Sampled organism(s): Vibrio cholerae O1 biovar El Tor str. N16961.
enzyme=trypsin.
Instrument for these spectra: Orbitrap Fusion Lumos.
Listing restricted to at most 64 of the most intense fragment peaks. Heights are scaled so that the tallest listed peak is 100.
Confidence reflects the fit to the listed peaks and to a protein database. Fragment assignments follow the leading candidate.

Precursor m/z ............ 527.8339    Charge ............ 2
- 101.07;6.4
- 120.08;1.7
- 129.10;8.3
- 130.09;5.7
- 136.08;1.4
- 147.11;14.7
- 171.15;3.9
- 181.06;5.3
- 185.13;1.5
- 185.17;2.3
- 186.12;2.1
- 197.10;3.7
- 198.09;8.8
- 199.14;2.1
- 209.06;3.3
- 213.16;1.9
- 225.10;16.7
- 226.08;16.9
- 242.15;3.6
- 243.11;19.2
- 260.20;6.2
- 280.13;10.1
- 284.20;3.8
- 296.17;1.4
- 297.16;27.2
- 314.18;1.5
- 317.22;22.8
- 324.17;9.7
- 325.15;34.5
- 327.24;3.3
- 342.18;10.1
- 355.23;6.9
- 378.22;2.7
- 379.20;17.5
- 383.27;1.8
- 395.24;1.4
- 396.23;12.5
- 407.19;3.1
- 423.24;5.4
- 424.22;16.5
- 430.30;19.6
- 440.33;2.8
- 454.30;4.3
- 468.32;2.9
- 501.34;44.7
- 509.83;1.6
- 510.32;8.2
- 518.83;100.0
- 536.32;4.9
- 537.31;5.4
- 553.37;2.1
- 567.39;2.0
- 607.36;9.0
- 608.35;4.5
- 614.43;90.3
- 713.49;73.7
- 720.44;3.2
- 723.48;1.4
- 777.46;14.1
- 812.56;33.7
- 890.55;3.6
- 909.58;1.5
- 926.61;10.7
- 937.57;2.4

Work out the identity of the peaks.
147.11 = y1; 260.20 = y2; 317.22 = y3; 430.30 = y4; 501.34 = y5; 614.43 = y6; 713.49 = y7; 812.56 = y8; 926.61 = y9; 243.11 = b2; 342.18 = b3; 129.10 = y1-H2O; 130.09 = y1-NH3; 909.58 = y9-NH3; 225.10 = b2-H2O; 226.08 = b2-NH3; 324.17 = b3-H2O; 325.15 = b3-NH3; 423.24 = b4-H2O; 424.22 = b4-NH3; 536.32 = b5-H2O; 537.31 = b5-NH3; 607.36 = b6-H2O; 720.44 = b7-H2O; 777.46 = b8-H2O; 890.55 = b9-H2O; 101.07 = a1; 314.18 = a3; 518.83 = parent-H2O^2; 171.15 = internal VV-CO; 185.13 = internal LA; 185.17 = internal VL-CO; 199.14 = internal VV; 213.16 = internal VL; 242.15 = internal ALG; 284.20 = internal VLA; 355.23 = internal LALG; 383.27 = internal VVLA

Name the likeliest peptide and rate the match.
QNVVLALGLK (almost certain)

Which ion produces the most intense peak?
The ion at m/z 518.83 is parent-H2O^2, corresponding to the whole peptide after loss of water.

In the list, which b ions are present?
b2 and b3.